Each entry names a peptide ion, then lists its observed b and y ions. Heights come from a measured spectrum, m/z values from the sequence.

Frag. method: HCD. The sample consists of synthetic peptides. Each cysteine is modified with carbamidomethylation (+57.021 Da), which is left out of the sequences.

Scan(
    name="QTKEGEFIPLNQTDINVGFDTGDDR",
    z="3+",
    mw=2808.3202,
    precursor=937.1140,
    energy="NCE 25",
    data=[(1876.867,14,"y17"),(1666.730,42,"y15"),(1601.781,13,"b14"),(1552.687,38,"y14"),(1424.629,157,"y13"),(1385.706,16,"b12"),(1323.581,162,"y12"),(1257.647,29,"b11"),(1208.554,128,"y11"),(1143.604,62,"b10"),(1095.470,382,"y10"),(1030.520,18,"b9"),(993.002,16,"b18 2+"),(981.427,255,"y9"),(964.492,73,"b17 2+"),(938.937,816,"y17 2+"),(933.468,581,"b8"),(914.957,67,"b16 2+"),(882.359,1000,"y8"),(857.936,42,"b15 2+"),(833.869,57,"y15 2+"),(825.337,182,"y7"),(820.384,101,"b7"),(801.394,125,"b14 2+"),(776.847,22,"y14 2+"),(743.880,26,"b13 2+"),(693.357,57,"b12 2+"),(678.269,194,"y6"),(673.315,26,"b6"),(629.327,29,"b11 2+"),(604.781,15,"y11 2+"),(563.242,171,"y5"),(548.239,27,"y10 2+"),(544.273,20,"b5"),(515.764,61,"b9 2+"),(491.217,19,"y9 2+"),(487.251,28,"b4"),(467.237,33,"b8 2+"),(462.194,77,"y4"),(410.695,10,"b7 2+"),(405.173,15,"y3"),(358.208,14,"b3"),(290.146,143,"y2"),(230.114,32,"b2"),(175.119,64,"y1")]
)

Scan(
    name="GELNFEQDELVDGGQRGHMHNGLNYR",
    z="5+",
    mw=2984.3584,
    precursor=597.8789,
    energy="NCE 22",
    data=[(1175.521,22,"b10"),(1062.438,52,"b9"),(933.395,26,"b8"),(858.063,56,"y22 3+"),(856.395,25,"y15 2+"),(818.368,14,"b7"),(809.040,62,"y21 3+"),(766.026,101,"y20 3+"),(736.374,20,"y6"),(723.340,318,"y19 3+"),(690.309,47,"b6"),(684.998,230,"y18 3+"),(641.983,625,"y17 3+"),(622.331,13,"y5"),(604.289,1000,"y16 3+"),(571.270,645,"y9 2+"),(571.266,645,"y15 3+"),(561.267,101,"b5"),(532.924,143,"y14 3+"),(502.740,8,"y8 2+"),(437.220,18,"y7 2+"),(414.198,77,"b4"),(400.189,9,"y10 3+"),(300.155,88,"b3"),(187.071,178,"b2")]
)

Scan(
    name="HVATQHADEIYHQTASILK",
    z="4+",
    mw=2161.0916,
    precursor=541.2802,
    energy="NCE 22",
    data=[(895.416,48,"b16 2+"),(813.418,48,"y14 2+"),(760.456,84,"y7"),(744.888,242,"y13 2+"),(709.370,190,"y12 2+"),(701.829,55,"b12 2+"),(675.685,201,"y18 3+"),(642.662,439,"y17 3+"),(633.299,201,"b11 2+"),(632.398,139,"y6"),(597.280,96,"b16 3+"),(551.767,51,"b10 2+"),(544.590,85,"b14 3+"),(542.614,135,"y14 3+"),(537.278,1000,"b5"),(510.908,132,"b13 3+"),(495.225,51,"b9 2+"),(468.221,184,"b12 3+"),(449.261,27,"y8 2+"),(380.732,33,"y7 2+"),(373.191,137,"b7 2+"),(337.672,243,"b6 2+"),(260.197,39,"y2"),(237.135,111,"b2"),(147.113,154,"y1")]
)